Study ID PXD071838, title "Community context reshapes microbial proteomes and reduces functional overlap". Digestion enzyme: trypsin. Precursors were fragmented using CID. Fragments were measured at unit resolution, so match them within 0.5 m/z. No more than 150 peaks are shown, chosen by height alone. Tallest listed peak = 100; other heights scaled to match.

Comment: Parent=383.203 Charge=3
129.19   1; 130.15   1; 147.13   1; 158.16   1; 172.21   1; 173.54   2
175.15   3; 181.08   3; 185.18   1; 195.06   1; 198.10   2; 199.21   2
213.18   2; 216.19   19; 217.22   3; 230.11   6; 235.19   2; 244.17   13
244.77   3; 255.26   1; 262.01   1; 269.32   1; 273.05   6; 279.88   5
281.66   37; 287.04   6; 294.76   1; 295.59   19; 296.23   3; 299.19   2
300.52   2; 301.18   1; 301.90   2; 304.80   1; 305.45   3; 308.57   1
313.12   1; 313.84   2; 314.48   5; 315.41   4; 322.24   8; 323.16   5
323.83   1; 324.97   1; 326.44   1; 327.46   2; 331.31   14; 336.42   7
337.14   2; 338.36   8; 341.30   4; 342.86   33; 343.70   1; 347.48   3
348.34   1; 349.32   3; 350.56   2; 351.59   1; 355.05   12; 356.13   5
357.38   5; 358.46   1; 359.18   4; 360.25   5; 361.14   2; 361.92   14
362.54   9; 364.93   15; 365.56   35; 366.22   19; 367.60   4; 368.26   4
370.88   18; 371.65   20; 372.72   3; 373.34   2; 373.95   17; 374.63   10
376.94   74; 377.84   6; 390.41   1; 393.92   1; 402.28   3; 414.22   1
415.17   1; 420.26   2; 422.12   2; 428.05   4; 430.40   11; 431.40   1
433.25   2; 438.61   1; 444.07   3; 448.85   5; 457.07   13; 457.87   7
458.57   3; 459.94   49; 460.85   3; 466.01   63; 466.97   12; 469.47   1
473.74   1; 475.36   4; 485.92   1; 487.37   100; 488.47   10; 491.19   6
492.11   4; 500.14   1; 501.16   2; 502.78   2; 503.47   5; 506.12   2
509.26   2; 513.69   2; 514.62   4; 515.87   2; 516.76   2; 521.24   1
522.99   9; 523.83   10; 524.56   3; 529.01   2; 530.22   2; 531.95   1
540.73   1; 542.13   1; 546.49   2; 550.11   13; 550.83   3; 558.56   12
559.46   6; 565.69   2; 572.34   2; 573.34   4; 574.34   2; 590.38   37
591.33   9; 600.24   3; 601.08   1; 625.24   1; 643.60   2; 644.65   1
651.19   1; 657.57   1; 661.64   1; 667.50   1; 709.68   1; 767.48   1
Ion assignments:
230.11 → b2
244.17 → y4(2+)
295.59 → b5(2+)
331.31 → b6(2+)
370.88 → b7-H2O(2+)
459.94 → y8(2+)
487.37 → y4
488.47 → y4+i
491.19 → b4
523.83 → y9(2+)
558.56 → y5
559.46 → y5+i
590.38 → b5
591.33 → b5+i
What it could be:
1. TQM[Oxidation]NVAPSRK, very likely, 95%
Mods: oxidation on M3 | Formula: C46H82N16O16S | Calculated monoisotopic mass: 1146.5815 Da | Matched intensity: 30% | Bonds covered: 5 of 9 | Neutral mass: 1146.587 Da | Order not fixed by the main ion series: M3-N4, P7-K10